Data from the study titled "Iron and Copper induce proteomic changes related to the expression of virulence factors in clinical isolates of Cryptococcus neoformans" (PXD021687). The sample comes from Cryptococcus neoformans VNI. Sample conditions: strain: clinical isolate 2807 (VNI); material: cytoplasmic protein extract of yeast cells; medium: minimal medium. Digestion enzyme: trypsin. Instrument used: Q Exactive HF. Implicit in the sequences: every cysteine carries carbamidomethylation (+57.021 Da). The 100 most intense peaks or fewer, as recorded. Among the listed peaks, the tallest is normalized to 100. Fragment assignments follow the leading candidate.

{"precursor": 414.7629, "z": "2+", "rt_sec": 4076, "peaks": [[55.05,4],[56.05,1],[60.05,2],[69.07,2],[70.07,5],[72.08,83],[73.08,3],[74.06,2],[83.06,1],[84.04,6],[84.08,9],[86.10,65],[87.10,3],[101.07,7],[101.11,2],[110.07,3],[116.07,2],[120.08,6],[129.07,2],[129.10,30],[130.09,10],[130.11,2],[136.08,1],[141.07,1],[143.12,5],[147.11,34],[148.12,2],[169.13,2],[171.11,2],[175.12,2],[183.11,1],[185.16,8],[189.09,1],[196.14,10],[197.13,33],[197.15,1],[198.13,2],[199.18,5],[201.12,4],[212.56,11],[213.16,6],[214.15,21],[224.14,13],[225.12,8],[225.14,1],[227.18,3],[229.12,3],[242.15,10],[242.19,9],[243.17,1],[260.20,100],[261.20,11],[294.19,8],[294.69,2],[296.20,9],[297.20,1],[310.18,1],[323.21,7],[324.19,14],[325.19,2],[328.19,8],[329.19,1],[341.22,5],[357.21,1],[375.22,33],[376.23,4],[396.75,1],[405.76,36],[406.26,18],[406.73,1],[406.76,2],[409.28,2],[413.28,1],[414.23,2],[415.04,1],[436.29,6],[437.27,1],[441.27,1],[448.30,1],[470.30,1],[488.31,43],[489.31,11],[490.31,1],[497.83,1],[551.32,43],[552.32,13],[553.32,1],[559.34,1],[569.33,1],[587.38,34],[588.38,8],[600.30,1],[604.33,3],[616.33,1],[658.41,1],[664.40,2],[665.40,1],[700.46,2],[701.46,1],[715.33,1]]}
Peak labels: imm V (72.08), imm V iso1 (73.08), imm Q-NH3 (84.04), imm K-NH3 (84.08), imm L/I (86.10), imm L/I iso1 (87.10), a1 (101.07), imm K (101.11), y1-H2O (129.10), y1-NH3 (130.09), y1-H2O iso1 (130.11), y1 (147.11), y1 iso1 (148.12), int. LV-CO (185.16), int. LD-CO (201.12), int. LV (213.16), a2 (214.15), b2-H2O (224.14), b2-NH3 (225.12), b2-H2O iso1 (225.14), int. LD (229.12), b2 (242.15), y2-H2O (242.19), y2-NH3 (243.17), y2 (260.20), y2 iso1 (261.20), y5^2 (294.19), y5^2 iso1 (294.69), b3-H2O (323.21), b3-NH3 (324.19), b3-NH3 iso1 (325.19), int. VLD (328.19), int. VLD iso1 (329.19), b3 (341.22), y3-H2O (357.21), y3 (375.22), y3 iso1 (376.23), parent-H2O^2 (405.76), parent-H2O^2 iso1 (406.26), parent-H2O^2 iso2 (406.76), b4-H2O (436.29), b4-NH3 (437.27), int. LVLD (441.27), y4-H2O (470.30), y4 (488.31), y4 iso1 (489.31), y4 iso2 (490.31), b5-H2O (551.32), b5-H2O iso1 (552.32), b5-H2O iso2 (553.32), b5 (569.33), y5 (587.38), y5 iso1 (588.38), b6-H2O (664.40), b6-H2O iso1 (665.40), y6 (700.46), y6 iso1 (701.46)
Ranked matches:
* QLVLDLK - high
Modified residues: none
Monoisotopic mass: 827.5117 Da
Mass error: -0.5 ppm
Intensity explained: 84%
Cleavages seen: 6 of 6
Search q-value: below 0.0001
Taxon: Cryptococcus neoformans
Neutral mass: 827.511 Da
Order not fixed by the main ion series: none